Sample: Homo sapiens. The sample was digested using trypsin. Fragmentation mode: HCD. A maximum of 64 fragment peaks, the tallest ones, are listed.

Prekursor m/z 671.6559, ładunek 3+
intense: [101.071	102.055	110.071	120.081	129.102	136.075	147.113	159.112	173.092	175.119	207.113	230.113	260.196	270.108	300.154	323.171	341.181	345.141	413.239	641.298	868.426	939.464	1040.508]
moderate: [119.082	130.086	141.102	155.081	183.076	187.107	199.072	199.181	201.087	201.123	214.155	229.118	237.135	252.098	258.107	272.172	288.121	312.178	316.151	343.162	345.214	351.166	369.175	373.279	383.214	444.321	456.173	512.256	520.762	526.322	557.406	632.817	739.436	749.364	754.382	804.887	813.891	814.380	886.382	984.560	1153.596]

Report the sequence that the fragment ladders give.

For the precursor at m/z 671.6559 in charge state 3+, the neutral mass is 2011.946 Da.

y series, C-terminal residue first, counted from water plus a proton (19.018):
y1 175.119: +156.101 = R
y2 312.178: +137.059 = H
y3 383.214: +71.036 = A
y4 512.256: +129.042 = E
y5 641.298: +129.042 = E
y6 754.382: +113.084 = L/I
y7 868.426: +114.044 = N
y8 939.464: +71.038 = A
y9 1040.508: +101.044 = T
y10 1153.596: +113.088 = L/I
Spacing between the final y ion and MH+: 859.36 = an unassigned stretch

b ladder, read from the N-terminal end, beginning with a proton (1.007):
b2 201.087: +200.080 = a gap, perhaps A + E
b3 288.121: +87.034 = S

Given the precursor mass, the b ion at 288.121 and the y ion at 1153.596 break bonds that are 572.24 apart: an unassigned stretch

From these steps alone: (200.080 Da)S(572.24 Da)LTANLEEAHR. Leu and Ile weigh the same, so both are written L.

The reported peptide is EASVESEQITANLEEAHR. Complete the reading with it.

200.080 = EA (calculated 200.080)
572.24 = VESEQ (calculated 572.244)
The whole peptide comes to 2011.945 Da, against 2011.946 measured.

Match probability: 0.99
Fragment ions:
  175.119 y1
  312.178 y2
  383.214 y3
  512.256 y4
  641.298 y5
  754.382 y6
  868.426 y7
  939.464 y8
  1040.508 y9
  520.762 y9(2+)
  1153.596 y10
  749.364 y13(2+)
  813.891 y14(2+)
  201.087 b2
  288.121 b3
  632.817 y11-17(2+)
  804.887 y14-18(2+)
  183.076 b2-18
  270.108 b3-18
  369.175 b4-18
  102.055 a1
  173.092 a2
  159.112 internal SV-28
  187.107 internal SV
  201.123 internal VE-28
  229.118 internal VE
  230.113 internal EQ-28
  258.107 internal EQ
  316.151 internal SVE
  345.141 internal SEQ
  101.071 imm Q
  110.071 imm H